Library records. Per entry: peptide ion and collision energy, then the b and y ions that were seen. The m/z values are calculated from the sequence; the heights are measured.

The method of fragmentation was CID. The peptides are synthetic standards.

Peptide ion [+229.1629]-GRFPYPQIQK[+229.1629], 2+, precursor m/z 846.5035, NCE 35
287.19(4.0%)[b1] 376.28(60.0%)[y1] 421.77(2.0%)[y5++] 425.74(12.0%)[b5++]
443.29(36.0%)[b2] 474.27(3.0%)[b6++] 503.30(3.0%)[y6++] 504.33(61.0%)[y2]
538.30(11.0%)[b7++] 551.83(1.0%)[y7++] 590.36(22.0%)[b3] 594.84(12.0%)[b8++]
617.42(49.0%)[y3] 625.36(3.0%)[y8++] 658.87(32.0%)[b9++] 687.41(7.0%)[b4]
703.41(5.0%)[y9++] 745.48(11.0%)[y4] 842.53(4.0%)[y5] 850.48(19.0%)[b5]
947.53(5.0%)[b6] 1005.59(10.0%)[y6] 1075.59(26.0%)[b7] 1102.65(100.0%)[y7]
1188.67(30.0%)[b8] 1249.71(52.0%)[y8] 1316.73(43.0%)[b9] 1405.82(2.0%)[y9]

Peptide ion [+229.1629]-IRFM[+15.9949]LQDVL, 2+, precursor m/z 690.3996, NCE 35
343.25(1.0%)[b1] 499.36(1.0%)[b2] 517.80(5.0%)[b6++] 575.32(100.0%)[b7++]
624.85(53.0%)[b8++] 646.42(1.0%)[b3] 906.54(2.0%)[b5] 1034.60(1.0%)[b6]
1037.54(1.0%)[y8] 1149.63(1.0%)[b7]

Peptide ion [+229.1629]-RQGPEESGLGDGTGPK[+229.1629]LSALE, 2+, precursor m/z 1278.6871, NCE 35
797.45(5.0%)[b5] 926.49(6.0%)[b6] 986.61(3.0%)[y7] 1013.52(7.0%)[b7]
1043.63(5.0%)[y8] 1069.58(3.0%)[b17++] 1070.54(3.0%)[b8] 1113.10(4.0%)[b18++]
1144.68(1.0%)[y9] 1148.62(9.0%)[b19++] 1183.63(9.0%)[b9] 1201.70(86.0%)[y10]
1205.16(8.0%)[b20++] 1240.65(4.0%)[b10] 1316.73(2.0%)[y11] 1355.68(100.0%)[b11]
1373.75(2.0%)[y12] 1412.70(1.0%)[b12] 1513.74(1.0%)[b13] 1570.77(2.0%)[b14]
1630.88(3.0%)[y15] 1759.93(2.0%)[y16]

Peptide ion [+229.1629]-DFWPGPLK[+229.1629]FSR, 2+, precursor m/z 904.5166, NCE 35
345.20(20.0%)[b1] 409.22(2.0%)[y3] 492.27(31.0%)[b2] 565.85(29.0%)[y8++]
658.89(8.0%)[y9++] 678.34(36.0%)[b3] 700.41(6.0%)[b8++] 732.42(48.0%)[y10++]
766.48(3.0%)[y4] 773.94(2.0%)[b9++] 775.40(3.0%)[b4] 817.46(6.0%)[b10++]
832.42(5.0%)[b5] 879.56(1.0%)[y5] 976.61(7.0%)[y6] 1033.64(9.0%)[y7]
1042.56(2.0%)[b7] 1130.69(100.0%)[y8] 1316.77(13.0%)[y9] 1399.81(1.0%)[b8]
1463.84(11.0%)[y10] 1633.91(3.0%)[b10]

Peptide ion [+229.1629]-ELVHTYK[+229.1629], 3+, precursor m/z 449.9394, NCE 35
270.17(1.0%)[y2++] 320.70(8.0%)[y3++] 354.72(86.0%)[b4++] 359.21(6.0%)[b1]
376.28(46.0%)[y1] 389.23(20.0%)[y4++] 405.24(52.0%)[b5++] 438.76(2.0%)[y5++]
472.30(15.0%)[b2] 486.77(19.0%)[b6++] 495.30(2.0%)[y6++] 539.34(79.0%)[y2]
571.37(100.0%)[b3] 640.39(81.0%)[y3] 708.42(14.0%)[b4] 777.45(1.0%)[y4]

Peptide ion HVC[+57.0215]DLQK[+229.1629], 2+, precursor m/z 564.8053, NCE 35
237.13(33.0%)[b2] 376.28(24.0%)[y1] 377.17(5.0%)[b6++] 397.17(4.0%)[b3]
446.74(5.0%)[y5++] 496.28(11.0%)[y6++] 504.33(27.0%)[y2] 512.19(20.0%)[b4]
617.42(24.0%)[y3] 625.28(12.0%)[b5] 732.45(19.0%)[y4] 753.33(10.0%)[b6]
892.48(100.0%)[y5] 991.54(7.0%)[y6]

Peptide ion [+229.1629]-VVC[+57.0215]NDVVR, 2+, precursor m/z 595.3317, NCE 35
175.12(9.0%)[y1] 274.19(2.0%)[y2] 301.67(12.0%)[y5++] 329.24(22.0%)[b1]
373.26(62.0%)[y3] 428.31(17.0%)[b2] 488.28(6.0%)[y4] 588.34(5.0%)[b3]
602.33(3.0%)[y5] 702.38(5.0%)[b4] 762.36(14.0%)[y6] 817.41(100.0%)[b5]
861.42(39.0%)[y7] 916.48(33.0%)[b6] 1015.54(26.0%)[b7]

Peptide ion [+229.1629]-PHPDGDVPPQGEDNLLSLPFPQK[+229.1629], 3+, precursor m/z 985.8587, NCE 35
376.28(3.1%)[y1] 423.26(1.0%)[y5++] 464.28(2.0%)[b2] 479.80(1.0%)[y6++]
601.39(16.3%)[y3] 676.36(4.1%)[b4] 728.36(2.0%)[b12++] 748.46(3.1%)[y4]
785.87(4.1%)[b13++] 842.89(12.2%)[b14++] 843.97(6.1%)[y13++] 845.51(100.0%)[y5]
848.41(11.2%)[b6] 899.43(38.8%)[b15++] 947.48(35.7%)[b7] 956.52(36.7%)[y15++]
958.59(9.2%)[y6] 999.49(9.2%)[b17++] 1005.05(16.3%)[y16++] 1044.53(2.0%)[b8]
1045.62(18.4%)[y7] 1054.58(2.0%)[y17++] 1056.03(23.5%)[b18++] 1104.56(2.0%)[b19++]
1140.61(1.0%)[y19++] 1141.58(1.0%)[b9] 1158.71(7.1%)[y8] 1178.09(9.2%)[b20++]
1246.65(2.0%)[y21++] 1269.64(2.0%)[b10] 1271.79(1.0%)[y9] 1290.65(2.0%)[b22++]
1385.84(1.0%)[y10]

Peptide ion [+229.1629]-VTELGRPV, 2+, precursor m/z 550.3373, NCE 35
215.14(10.0%)[y2] 329.24(9.0%)[b1] 371.24(3.0%)[y3] 386.22(2.0%)[y7++]
428.26(5.0%)[y4] 430.29(4.0%)[b2] 443.27(100.0%)[b6++] 491.80(8.0%)[b7++]
559.33(16.0%)[b3] 670.39(3.0%)[y6] 672.41(11.0%)[b4] 729.43(10.0%)[b5]
771.44(23.0%)[y7] 885.54(2.0%)[b6]

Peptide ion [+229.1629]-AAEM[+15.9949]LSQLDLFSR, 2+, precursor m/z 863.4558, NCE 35
262.15(1.0%)[y2] 301.21(7.0%)[b1] 372.24(9.0%)[b2] 409.22(5.0%)[y3]
501.29(22.0%)[b3] 522.30(100.0%)[y4] 648.32(8.0%)[b4] 761.41(12.0%)[b5]
848.44(6.0%)[b6] 878.47(6.0%)[y7] 965.51(15.0%)[y8] 976.50(6.0%)[b7]
1078.59(10.0%)[y9] 1089.58(7.0%)[b8] 1204.61(52.0%)[b9] 1225.62(8.0%)[y10]
1317.69(7.0%)[b10] 1354.67(4.0%)[y11] 1425.70(7.0%)[y12] 1464.76(3.0%)[b11]
1551.79(4.0%)[b12]

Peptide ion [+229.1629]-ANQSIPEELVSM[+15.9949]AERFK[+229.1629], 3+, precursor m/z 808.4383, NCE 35
340.23(25.0%)[y3++] 630.34(25.0%)[b4] 743.42(100.0%)[b5] 840.95(50.0%)[y12++]
1098.56(25.0%)[b8]